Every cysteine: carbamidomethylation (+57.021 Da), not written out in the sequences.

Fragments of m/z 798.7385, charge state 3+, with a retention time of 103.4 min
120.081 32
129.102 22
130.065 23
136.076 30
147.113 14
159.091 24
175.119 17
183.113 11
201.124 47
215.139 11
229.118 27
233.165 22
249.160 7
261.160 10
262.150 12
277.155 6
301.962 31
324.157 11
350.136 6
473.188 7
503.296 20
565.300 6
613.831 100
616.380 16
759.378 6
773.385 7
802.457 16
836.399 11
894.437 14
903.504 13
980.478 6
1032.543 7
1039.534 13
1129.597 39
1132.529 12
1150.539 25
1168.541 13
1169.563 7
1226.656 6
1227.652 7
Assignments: 175.119 y1 +R | 262.150 y2 +S | 503.296 y4 +QI | 616.380 y5 +I | 802.457 y6 +W | 903.504 y7 +T | 1032.543 y8 +E | 1129.597 y9 +P | 565.300 y9++ | 1226.656 y10 +P | 613.831 y10++ | 229.118 b2 +DL | 473.188 b4 +ED | 980.478 b9 | 1168.541 b11 +ST | 1150.539 b11-H2O | 201.124 a2 | 324.157 int. PPE | 159.091 imm(W) | 1227.652 y10 13C
First choice: DLEDIIHGSSTPPETWIQISR (confident)
PTMs: none
Molecular formula: C105H164N28O36
Error: +3.1 ppm
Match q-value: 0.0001
Neutral mass: 2393.194 Da

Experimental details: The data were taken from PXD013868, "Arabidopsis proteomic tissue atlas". The sample derives from Arabidopsis thaliana. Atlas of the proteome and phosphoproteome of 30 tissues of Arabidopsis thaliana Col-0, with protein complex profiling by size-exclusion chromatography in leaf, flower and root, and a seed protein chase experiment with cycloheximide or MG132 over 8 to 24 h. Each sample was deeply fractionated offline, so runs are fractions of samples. The protease used was trypsin. How were the spectra acquired? On Q Exactive HF, using HCD.